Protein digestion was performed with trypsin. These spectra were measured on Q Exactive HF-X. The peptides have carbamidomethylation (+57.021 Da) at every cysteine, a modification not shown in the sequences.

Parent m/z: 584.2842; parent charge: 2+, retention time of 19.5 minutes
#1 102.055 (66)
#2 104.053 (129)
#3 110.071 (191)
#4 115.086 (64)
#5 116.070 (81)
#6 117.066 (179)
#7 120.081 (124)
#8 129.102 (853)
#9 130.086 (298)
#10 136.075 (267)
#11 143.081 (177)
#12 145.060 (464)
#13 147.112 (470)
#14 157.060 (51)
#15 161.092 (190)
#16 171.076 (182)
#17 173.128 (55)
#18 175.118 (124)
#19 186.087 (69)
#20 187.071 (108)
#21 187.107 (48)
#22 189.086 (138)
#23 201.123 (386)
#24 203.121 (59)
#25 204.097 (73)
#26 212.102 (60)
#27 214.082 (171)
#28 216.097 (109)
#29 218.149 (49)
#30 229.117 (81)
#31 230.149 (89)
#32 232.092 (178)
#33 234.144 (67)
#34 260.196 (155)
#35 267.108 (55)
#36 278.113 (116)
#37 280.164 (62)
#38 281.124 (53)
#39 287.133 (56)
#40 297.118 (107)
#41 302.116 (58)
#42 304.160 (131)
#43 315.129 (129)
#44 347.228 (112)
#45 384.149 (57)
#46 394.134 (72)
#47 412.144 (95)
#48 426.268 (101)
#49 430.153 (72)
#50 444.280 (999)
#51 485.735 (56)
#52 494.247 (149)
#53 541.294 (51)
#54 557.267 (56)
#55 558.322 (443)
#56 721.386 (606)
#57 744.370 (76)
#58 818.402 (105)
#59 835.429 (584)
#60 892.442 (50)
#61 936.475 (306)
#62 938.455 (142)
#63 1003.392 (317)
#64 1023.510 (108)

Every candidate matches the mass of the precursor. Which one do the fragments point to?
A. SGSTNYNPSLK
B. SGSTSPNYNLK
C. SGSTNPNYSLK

The peptide is SGSTNYNPSLK (A). Ion types: b and y; matched: 11 for A, 7 for B and 9 for C.

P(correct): 0.99
Ions assigned:
a2+: 117.066
y1-H2O+: 129.102
y1-NH3+: 130.086
imm(Y): 136.075
b2+: 145.060
y1+: 147.112
int(ST-CO): 161.092
int(ST-H2O): 171.076
int(SL-CO): 173.128
int(ST): 189.086
int(SL): 201.123
a3+: 204.097
int(NP): 212.102
b3-H2O+: 214.082
int(TN): 216.097
b3+: 232.092
y2+: 260.196
int(NY): 278.113
b4-H2O+: 315.129
y3+: 347.228
y4-H2O+: 426.268
b5-NH3+: 430.153
y4+: 444.280
y5-NH3+: 541.294
y5+: 558.322
y6+: 721.386
y7-NH3+: 818.402
y7+: 835.429
y8+: 936.475
y9+: 1023.510